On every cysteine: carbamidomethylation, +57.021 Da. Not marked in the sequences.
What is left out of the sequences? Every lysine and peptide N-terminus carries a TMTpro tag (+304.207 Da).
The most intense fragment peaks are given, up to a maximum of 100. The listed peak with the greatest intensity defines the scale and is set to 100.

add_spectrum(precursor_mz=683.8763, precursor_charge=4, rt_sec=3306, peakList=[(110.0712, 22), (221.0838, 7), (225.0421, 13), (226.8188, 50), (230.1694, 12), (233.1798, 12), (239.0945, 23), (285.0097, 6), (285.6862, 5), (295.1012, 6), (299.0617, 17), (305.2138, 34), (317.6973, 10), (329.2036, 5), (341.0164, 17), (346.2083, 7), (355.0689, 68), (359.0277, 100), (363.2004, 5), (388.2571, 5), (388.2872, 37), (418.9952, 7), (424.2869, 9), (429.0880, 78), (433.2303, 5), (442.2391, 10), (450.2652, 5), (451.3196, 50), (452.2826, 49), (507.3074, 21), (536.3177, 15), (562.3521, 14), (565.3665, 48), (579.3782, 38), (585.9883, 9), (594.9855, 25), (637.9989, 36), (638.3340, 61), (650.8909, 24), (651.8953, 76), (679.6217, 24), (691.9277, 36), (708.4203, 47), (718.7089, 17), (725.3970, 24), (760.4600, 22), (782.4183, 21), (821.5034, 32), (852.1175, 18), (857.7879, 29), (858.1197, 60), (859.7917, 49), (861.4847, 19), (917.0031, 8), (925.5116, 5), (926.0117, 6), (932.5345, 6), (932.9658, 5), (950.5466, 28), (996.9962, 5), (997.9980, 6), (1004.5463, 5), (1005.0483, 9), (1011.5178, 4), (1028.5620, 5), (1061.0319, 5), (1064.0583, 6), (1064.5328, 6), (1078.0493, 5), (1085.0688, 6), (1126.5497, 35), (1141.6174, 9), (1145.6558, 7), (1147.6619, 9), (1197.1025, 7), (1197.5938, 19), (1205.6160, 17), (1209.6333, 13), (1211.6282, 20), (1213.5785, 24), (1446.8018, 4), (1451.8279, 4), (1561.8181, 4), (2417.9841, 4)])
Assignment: FICGTQDSHKELEQK
Confidence in the match: firm, 99%
Modified residues: only the fixed ones; Share of listed intensity explained: 46%; Cleavages seen: 14 of 14; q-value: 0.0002; Order not shown by the fragments: none
Assignments: 110.0712 is imm H; 305.2138 is intact tag; 424.2869 is a1; 451.3196 is y1; 452.2826 is b1; 507.3074 is y7+++; 536.3177 is y8+++; 562.3521 is y2-NH3; 565.3665 is b2; 579.3782 is y2; 594.9855 is b10+++; 637.9989 is b11+++; 638.3340 is b11+++ M+1; 679.6217 is p-NH3++++; 691.9277 is y6++; 708.4203 is y3; 718.7089 is b13+++; 725.3970 is b3; 760.4600 is y7++; 782.4183 is b4; 821.5034 is y4; 861.4847 is y9++; 917.0031 is y10-NH3++; 925.5116 is y10++; 926.0117 is y10++ M+1; 932.5345 is y5-H2O; 950.5466 is y5; 1004.5463 is y12++; 1005.0483 is y12++ M+1; 1011.5178 is b6; 1126.5497 is b7; 1213.5785 is b8

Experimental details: Protease used: trypsin. Source instrument: Orbitrap Fusion Lumos.